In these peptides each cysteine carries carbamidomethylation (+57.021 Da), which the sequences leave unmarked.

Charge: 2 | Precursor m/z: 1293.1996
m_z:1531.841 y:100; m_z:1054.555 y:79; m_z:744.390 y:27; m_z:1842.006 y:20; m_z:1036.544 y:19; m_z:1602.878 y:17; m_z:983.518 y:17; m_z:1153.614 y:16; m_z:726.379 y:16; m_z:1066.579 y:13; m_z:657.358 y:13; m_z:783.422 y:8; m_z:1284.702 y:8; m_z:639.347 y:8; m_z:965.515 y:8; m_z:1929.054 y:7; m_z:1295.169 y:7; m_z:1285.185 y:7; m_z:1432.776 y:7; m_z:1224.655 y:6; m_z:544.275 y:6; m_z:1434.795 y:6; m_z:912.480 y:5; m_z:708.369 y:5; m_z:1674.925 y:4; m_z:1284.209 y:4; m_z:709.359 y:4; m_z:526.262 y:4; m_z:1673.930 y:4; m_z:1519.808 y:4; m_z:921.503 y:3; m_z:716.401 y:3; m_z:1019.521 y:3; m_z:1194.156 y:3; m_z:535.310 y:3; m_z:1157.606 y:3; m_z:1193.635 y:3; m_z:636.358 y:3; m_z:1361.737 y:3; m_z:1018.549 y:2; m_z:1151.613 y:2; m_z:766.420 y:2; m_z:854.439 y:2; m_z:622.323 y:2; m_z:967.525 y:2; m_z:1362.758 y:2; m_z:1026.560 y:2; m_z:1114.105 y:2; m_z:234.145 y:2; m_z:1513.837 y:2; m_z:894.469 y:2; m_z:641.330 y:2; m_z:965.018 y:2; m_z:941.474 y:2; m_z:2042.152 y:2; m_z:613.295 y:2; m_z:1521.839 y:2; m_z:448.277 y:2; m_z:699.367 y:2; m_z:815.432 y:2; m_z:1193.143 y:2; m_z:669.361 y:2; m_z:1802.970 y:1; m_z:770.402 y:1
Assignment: SLASGQLSPAAAPPLASPSVFTSTLSK, 0.99
Monoisotopic mass: 2584.3748 Da
Backbone bonds with an ion: 19 of 26
Observed mass: 2584.385 Da
Order not shown by the fragments: S1-L2, G5-Q6, P9-A10, P18-V20, T24-L25, S26-K27
Identified fragments: {"1531.841": "y15", "1054.555": "b12", "744.390": "b8", "1842.006": "y19", "1036.544": "b12-H2O", "1602.878": "y16", "983.518": "b11", "1153.614": "y11", "726.379": "b8-H2O", "1066.579": "y10", "657.358": "b7", "783.422": "y7", "1284.702": "prec-NH3^2", "639.347": "b7-H2O", "965.515": "b11-H2O", "1929.054": "y20", "1432.776": "b16", "1224.655": "y12", "544.275": "b6", "1434.795": "y14", "912.480": "b10", "1674.925": "y17 13C", "1284.209": "prec-H2O^2", "526.262": "b6-H2O", "1673.930": "y17", "1519.808": "b17", "921.503": "y19^2", "716.401": "a8", "535.310": "y5", "1157.606": "y24^2", "1193.635": "y25^2 13C", "636.358": "y6", "1361.737": "b15", "1151.613": "b13", "766.420": "y15^2", "1026.560": "a12", "1114.105": "y23^2", "234.145": "y2", "1513.837": "y15-H2O", "894.469": "b10-H2O", "965.018": "y20^2", "2042.152": "y21", "448.277": "y4", "1193.143": "y25^2", "669.361": "y13^2", "1802.970": "b20"}

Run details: In terms of species, the sample is from Homo sapiens. The data were collected using HCD fragmentation.